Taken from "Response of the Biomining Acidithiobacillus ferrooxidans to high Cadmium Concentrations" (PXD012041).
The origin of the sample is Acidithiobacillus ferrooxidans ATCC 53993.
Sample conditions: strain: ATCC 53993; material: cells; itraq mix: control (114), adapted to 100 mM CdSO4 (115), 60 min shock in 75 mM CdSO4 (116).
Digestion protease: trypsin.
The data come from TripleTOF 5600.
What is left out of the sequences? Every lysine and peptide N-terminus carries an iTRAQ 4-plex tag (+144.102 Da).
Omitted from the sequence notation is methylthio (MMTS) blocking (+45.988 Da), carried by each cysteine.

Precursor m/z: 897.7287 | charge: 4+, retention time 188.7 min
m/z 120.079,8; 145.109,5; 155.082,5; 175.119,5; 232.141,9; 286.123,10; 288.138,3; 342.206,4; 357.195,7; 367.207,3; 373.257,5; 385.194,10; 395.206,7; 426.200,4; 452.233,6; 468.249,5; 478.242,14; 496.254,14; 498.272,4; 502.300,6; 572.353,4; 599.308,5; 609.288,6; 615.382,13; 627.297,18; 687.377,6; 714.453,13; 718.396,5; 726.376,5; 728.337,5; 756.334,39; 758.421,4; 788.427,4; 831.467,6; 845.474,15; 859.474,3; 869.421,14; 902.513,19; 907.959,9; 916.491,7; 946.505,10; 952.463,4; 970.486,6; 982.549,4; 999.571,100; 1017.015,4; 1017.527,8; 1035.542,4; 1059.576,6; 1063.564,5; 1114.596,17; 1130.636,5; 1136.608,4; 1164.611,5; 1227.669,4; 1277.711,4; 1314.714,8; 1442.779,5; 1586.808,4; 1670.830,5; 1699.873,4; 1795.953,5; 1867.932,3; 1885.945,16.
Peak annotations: y1 (175.12) | y3 (373.26) | y4 (502.30) | y5 (615.38) | y6 (714.45) | y8 (902.51) | y9 (999.57) | y10 (1114.60) | y11 (1227.67) | y12 (1314.71) | y13 (1442.78) | b1 (232.14) | b2 (395.21) | b3 (496.25) | b4 (627.30) | b5 (756.33) | b6 (869.42) | b7 (970.49) | b12 (1586.81) | b13 (1699.87) | b14^2 (907.96) | b15 (1885.95) | b16^2 (1017.02) | y9-17 (982.55) | b3-18 (478.24) | b4-18 (609.29) | b7-18 (952.46) | b15-18 (1867.93) | a2 (367.21) | internal-PG (155.08) | internal-PGM (286.12) | internal-GMV (288.14) | internal-VIE (342.21) | internal-PGMV (385.19) | internal-PGMVI (498.27) | internal-GEKL (572.35) | immonium F (120.08) | whole tag (145.11)
Peptide: SYTMELTGTGEKLDAFIQSLDPGMVIEVVR
Match confidence: 99%
Also possible: none found
Mass error: +9.8 ppm; Matched intensity: 74%; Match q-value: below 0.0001; Protein's organism: Acidithiobacillus ferrooxidans